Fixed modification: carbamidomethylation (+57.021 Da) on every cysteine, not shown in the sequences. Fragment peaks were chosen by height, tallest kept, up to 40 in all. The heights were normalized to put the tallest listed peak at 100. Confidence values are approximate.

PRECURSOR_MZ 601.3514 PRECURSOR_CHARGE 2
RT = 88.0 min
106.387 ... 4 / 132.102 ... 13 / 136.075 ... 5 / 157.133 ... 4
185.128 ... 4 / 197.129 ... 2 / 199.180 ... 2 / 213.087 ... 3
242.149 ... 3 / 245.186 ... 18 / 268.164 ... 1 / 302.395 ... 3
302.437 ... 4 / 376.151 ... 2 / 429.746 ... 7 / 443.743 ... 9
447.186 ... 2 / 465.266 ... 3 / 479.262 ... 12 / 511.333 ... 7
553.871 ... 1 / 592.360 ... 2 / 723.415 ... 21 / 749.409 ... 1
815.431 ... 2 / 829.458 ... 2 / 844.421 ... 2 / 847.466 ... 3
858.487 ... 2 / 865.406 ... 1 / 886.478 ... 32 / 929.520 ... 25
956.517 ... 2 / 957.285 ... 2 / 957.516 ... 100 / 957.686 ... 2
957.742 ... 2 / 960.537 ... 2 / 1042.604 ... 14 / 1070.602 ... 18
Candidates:
#1 AGLLRPDYALL [very strong]
Formula: C56H92N14O15
Theoretical neutral mass: 1200.6867 Da
Protein match: N-acetylmuramoyl-L-alanine amidase (PGLYRP2, Q96PD5)
Observed mass: 1200.688 Da
Cleavage: one end was not made by the enzyme
Order taken from the database: A1-L3, P6-D7
Fragment matches:
m/z 132.10: y1
m/z 245.19: y2
m/z 847.47: y7
m/z 242.15: b3
m/z 511.33: b5
m/z 723.42: b7
m/z 886.48: b8
m/z 443.74: b8++
m/z 957.52: b9
m/z 479.26: b9++
m/z 1070.60: b10
m/z 829.46: y7-H2O
m/z 858.49: a8
m/z 929.52: a9
m/z 1042.60: a10
m/z 157.13: AL-CO internal
m/z 185.13: AL internal
m/z 213.09: PD internal
m/z 376.15: PDY internal
m/z 447.19: PDYA internal
m/z 136.08: imm(Y)

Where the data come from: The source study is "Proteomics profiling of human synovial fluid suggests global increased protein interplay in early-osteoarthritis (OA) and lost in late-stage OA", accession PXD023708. The sample is from Homo sapiens. Experimental condition: material: synovial fluid; clinical group: knee osteoarthritis. enzyme=trypsin. Instrument: Q Exactive HF-X, HCD.